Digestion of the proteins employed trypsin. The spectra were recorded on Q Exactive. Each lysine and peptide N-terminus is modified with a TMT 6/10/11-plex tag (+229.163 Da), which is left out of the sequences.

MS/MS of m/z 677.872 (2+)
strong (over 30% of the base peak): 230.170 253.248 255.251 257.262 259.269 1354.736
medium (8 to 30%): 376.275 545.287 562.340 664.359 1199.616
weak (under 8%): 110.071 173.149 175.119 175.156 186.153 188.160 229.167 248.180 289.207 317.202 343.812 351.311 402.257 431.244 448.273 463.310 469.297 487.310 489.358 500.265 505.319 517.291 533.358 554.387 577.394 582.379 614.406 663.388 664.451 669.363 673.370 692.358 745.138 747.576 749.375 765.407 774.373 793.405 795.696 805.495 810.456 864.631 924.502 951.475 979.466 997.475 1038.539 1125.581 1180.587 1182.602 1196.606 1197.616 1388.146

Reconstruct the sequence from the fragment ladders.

The neutral mass calculated from the precursor m/z 677.872 and charge 2+ is 1353.729 Da.

Take water plus a proton (19.018) as the start and read the y series from the C-terminus:
y1 376.275: +357.257 = K(+229.16)
y2 505.319: +129.044 = E
y3 562.340: +57.021 = G
y4 663.388: +101.048 = T
y5 810.456: +147.068 = F
y6 924.502: +114.046 = N
y7 1038.539: +114.037 = N
What remains between the final y ion and the whole peptide (MH+)? 316.20 = S with the terminal +229.16

b series, N-terminal end first, starting from the mass of a proton (1.007):
b1 317.202: +316.195 = S with the terminal +229.16
b2 431.244: +114.042 = N
b3 545.287: +114.043 = N
b4 692.358: +147.071 = F
b5 793.405: +101.047 = T
b? 979.466: +186.061 = maybe W, or A + D, or E + G; order not shown
Delta mass, final b ion to full peptide (MH+ minus water): 357.26 = K(+229.16)

Match = SNNFTGEK, mass (calc.) = 1353.729 Da.

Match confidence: 99%
Peak identities:
* 230.170 = tag ion
* 289.207 = a1
* 317.202 = b1
* 376.275 = y1
* 431.244 = b2
* 487.310 = y2-H2O
* 505.319 = y2
* 517.291 = a3
* 545.287 = b3
* 562.340 = y3
* 663.388 = y4
* 664.359 = a4
* 669.363 = parent-NH3²⁺
* 692.358 = b4
* 765.407 = a5
* 793.405 = b5
* 810.456 = y5
* 924.502 = y6
* 951.475 = a7
* 979.466 = b7
* 1038.539 = y7
* 1354.736 = parent